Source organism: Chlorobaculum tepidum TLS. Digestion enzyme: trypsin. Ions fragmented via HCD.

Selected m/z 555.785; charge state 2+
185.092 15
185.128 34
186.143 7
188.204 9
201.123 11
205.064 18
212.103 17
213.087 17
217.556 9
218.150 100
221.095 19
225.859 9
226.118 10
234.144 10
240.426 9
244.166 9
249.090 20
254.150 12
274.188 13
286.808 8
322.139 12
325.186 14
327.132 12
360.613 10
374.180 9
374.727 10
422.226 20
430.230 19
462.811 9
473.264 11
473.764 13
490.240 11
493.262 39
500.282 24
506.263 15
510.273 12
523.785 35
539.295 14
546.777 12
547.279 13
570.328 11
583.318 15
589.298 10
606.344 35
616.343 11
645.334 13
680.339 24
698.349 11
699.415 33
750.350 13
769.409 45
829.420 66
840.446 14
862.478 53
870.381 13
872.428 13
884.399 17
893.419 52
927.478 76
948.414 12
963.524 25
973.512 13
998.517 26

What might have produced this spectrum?
M(ox)TYLRPDAK
Match confidence: 99%
Runners-up: none found

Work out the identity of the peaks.
b2-64 at 185.092; y2-17 at 201.123; y2 at 218.150; a2 at 221.095; b2 at 249.090; y4 at 430.230; y8-18^2 at 473.264; y8-18^2+i at 473.764; precursor-64^2 at 523.785; precursor-18^2 at 546.777; precursor-18^2+i at 547.279; y6 at 699.415; b7-64 at 829.420; y7 at 862.478; b7 at 893.419; y8 at 963.524